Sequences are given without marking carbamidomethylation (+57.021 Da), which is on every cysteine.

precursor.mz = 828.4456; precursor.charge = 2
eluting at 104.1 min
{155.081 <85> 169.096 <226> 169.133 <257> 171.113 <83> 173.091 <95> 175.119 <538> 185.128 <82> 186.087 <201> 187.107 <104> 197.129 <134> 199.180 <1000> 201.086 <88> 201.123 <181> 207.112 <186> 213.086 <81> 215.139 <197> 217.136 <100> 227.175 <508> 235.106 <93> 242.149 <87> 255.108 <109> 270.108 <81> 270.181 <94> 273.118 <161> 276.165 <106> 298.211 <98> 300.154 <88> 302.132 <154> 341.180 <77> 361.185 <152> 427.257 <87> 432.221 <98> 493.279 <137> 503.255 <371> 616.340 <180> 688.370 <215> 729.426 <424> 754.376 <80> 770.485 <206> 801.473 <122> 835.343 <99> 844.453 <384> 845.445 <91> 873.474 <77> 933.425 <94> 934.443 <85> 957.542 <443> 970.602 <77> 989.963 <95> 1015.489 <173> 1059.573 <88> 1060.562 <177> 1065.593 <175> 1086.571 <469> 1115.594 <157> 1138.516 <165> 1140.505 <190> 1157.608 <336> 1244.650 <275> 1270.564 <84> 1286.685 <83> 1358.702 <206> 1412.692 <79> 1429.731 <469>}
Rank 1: LIANSAELDLIAAGER 0.90
Mods: none
Theoretical neutral mass: 1654.8890 Da
Explained intensity: 57%
Backbone bonds with an ion: 13 of 15
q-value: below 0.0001
Source protein: Ribonuclease D (rnd, Q5LRG1)
Organism: Ruegeria pomeroyi
Stretches of unproven order: G14-E15
Identified fragments: int(AE-CO) 173.091; y1 175.119; int(IA) 185.128; int(AN) 186.087; a2 199.180; int(AE) 201.086; b2 227.175; int(ANS-H2O) 255.108; int(ANS) 273.118; b3 298.211; y3 361.185; y4 432.221; y5 503.255; y6 616.340; y7 729.426; y8 844.453; y9 957.542; y10 1086.571; y11 1157.608; y12 1244.650; y13 1358.702; y14-NH3 1412.692; y14 1429.731

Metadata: The study's record names Alteromonas macleodii and Ruegeria pomeroyi DSS-3. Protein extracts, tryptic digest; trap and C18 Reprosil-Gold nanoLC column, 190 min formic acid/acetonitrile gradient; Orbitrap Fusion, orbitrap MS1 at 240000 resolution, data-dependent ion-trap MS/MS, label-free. Conditions of this sample: strain: DSS-3; material: cells; medium: acetate. The proteins underwent trypsin digestion. The instrument used was Orbitrap Fusion.